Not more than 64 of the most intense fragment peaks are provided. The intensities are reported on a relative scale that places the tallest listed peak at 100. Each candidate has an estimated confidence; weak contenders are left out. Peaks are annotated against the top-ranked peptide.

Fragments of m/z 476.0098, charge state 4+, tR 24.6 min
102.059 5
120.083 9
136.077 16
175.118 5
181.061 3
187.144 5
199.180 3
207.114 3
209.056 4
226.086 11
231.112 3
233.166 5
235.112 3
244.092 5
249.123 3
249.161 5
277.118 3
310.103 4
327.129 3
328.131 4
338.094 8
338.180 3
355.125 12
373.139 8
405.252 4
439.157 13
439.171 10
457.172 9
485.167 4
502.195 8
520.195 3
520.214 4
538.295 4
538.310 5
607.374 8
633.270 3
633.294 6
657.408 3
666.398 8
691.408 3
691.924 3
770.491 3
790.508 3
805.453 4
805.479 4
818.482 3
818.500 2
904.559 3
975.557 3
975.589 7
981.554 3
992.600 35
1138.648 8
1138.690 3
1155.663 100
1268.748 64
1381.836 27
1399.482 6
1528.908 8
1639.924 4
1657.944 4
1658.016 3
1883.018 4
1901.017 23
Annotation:
y1	175.118
y2	338.180
y4	538.295
y5	666.398
y8	992.600
y9	1155.663
y10	1268.748
y11	1381.836
y11++	691.408
y12	1528.908
y13	1657.944
b2	244.092
b3	373.139
b4	520.195
b5	633.294
y6-NH3	805.479
y7-NH3	904.559
y8-NH3	975.589
y9-NH3	1138.648
y13-H2O	1639.924
b2-H2O	226.086
b3-H2O	355.125
b4-H2O	502.195
a1	102.059
precursor	1901.017
internal-YA-CO	207.114
internal-YA	235.112
internal-EF-CO	249.123
internal-EF	277.118
immonium F	120.083
immonium Y	136.077
Best match: ENEFILYAVRKSIYR
Conf.: 99%
Runners-up: none
Molecular formula: C88H137N23O24 | Matched intensity: 73% | Bond coverage: 10 of 14 | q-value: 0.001 | Protein: Sortilin-related receptor (SORL1, Q92673) | Protein positions: 757-771 | Species: Homo sapiens | Residues whose order the peaks leave open: E1-N2, A8-R10, S12-I13

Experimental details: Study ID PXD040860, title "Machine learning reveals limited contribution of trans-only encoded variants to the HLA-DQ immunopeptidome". The sample material stems from Homo sapiens. HLA-DQ affinity purification with SPVL3 antibody from cell pellets, acid elution, offline C18 RP-HPLC fractionation at pH 2 (2-min fractions), with iRT peptides added; nanoLC C18 gradient, TripleTOF 5600, positive mode IDA with CID. Recorded for this sample: run type: fraction series; strain: IHW09072; material: HLA-homozygous B lymphoblastoid cells; medium: RPMI with 15% fetal bovine serum and sodium pyruvate; extract: HLA-DQ-bound peptides (SPVL3 antibody affinity eluate); fraction: RP-HPLC fraction 24. The peptides were measured without protease digestion. Measurements were performed with TripleTOF 5600 as the instrument.